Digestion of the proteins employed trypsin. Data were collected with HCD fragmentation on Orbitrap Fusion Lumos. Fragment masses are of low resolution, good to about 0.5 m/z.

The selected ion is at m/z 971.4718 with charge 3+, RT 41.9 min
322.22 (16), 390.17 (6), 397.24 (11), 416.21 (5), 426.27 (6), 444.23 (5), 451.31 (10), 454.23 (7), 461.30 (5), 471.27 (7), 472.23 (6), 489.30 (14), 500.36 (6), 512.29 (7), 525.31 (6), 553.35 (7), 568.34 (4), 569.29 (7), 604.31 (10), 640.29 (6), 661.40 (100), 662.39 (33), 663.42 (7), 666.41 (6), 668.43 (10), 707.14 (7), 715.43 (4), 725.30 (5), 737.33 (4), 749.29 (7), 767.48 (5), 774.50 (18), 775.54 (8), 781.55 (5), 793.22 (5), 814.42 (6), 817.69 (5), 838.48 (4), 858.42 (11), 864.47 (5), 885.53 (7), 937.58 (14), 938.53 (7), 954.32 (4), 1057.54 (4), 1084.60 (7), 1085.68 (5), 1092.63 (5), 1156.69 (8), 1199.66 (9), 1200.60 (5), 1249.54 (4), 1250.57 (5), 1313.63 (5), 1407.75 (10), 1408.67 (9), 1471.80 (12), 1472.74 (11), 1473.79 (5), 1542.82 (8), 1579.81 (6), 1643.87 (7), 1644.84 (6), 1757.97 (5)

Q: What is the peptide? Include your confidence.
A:
  STSNVDPLADGVLTAGTNDM(ox)YLPLEFR [near certain]

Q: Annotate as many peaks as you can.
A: 322.22 [y2], 390.17 [b4], 451.31 [y3], 461.30 [a5], 471.27 [b5-H2O], 489.30 [b5], 604.31 [b6], 661.40 [y5], 662.39 [y5 M+1], 774.50 [y6], 775.54 [y6 M+1], 814.42 [b8], 885.53 [b9], 937.58 [y7], 938.53 [y7 M+1], 1057.54 [b11], 1084.60 [y8], 1085.68 [y8 M+1], 1156.69 [b12], 1199.66 [y9], 1200.60 [y9 M+1], 1313.63 [y10], 1471.80 [y12], 1472.74 [y12 M+1], 1542.82 [y13], 1643.87 [y14], 1644.84 [y14 M+1]

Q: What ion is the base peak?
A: mz=661.40; ion=y5; description=the last 5 residues (PLEFR), charge 1+

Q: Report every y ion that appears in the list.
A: y2, y3, y5, y6, y7, y8, y9, y10, y12, y13 and y14.

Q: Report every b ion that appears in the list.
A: b4, b5, b6, b8, b9, b11 and b12.